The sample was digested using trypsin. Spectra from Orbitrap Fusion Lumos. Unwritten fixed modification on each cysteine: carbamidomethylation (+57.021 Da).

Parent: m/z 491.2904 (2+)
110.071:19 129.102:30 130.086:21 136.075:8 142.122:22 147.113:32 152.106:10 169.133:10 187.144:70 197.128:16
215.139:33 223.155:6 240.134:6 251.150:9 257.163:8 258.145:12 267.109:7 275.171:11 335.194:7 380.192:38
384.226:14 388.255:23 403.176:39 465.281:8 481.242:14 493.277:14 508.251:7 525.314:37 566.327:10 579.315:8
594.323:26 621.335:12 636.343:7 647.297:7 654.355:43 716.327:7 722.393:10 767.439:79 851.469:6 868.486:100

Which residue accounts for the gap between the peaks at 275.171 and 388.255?
The two peaks differ by 113.084; this matches leucine or isoleucine (L/I), residue mass 113.084.

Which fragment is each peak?
110.071 is imm. H | 129.102 is y1-H2O | 130.086 is y1-NH3 | 147.113 is y1 | 187.144 is a2 | 197.128 is b2-H2O | 215.139 is b2 | 223.155 is internal-HI-CO | 251.150 is internal-HI | 257.163 is y2-H2O | 258.145 is y2-NH3 | 267.109 is internal-EH | 275.171 is y2 | 380.192 is internal-LEH | 384.226 is y6++ | 388.255 is y3 | 481.242 is internal-TLEH | 493.277 is internal-LEHI | 508.251 is internal-EHIQ | 525.314 is y4 | 566.327 is a5 | 594.323 is b5 | 636.343 is y5-H2O | 654.355 is y5 | 767.439 is y6 | 868.486 is y7

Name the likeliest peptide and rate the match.
LTLEHIQK
Chance of being right: 0.99

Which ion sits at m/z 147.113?
m/z: 147.113 | Ion: y1 | Description: the last residue (K), charge 1+

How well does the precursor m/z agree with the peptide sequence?
The calculated m/z comes out at 491.2900, for an error of +0.8 ppm.

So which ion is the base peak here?
The peak at m/z 868.486 is y7: the last 7 residues (TLEHIQK), charge 1+.

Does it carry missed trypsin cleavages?
Zero.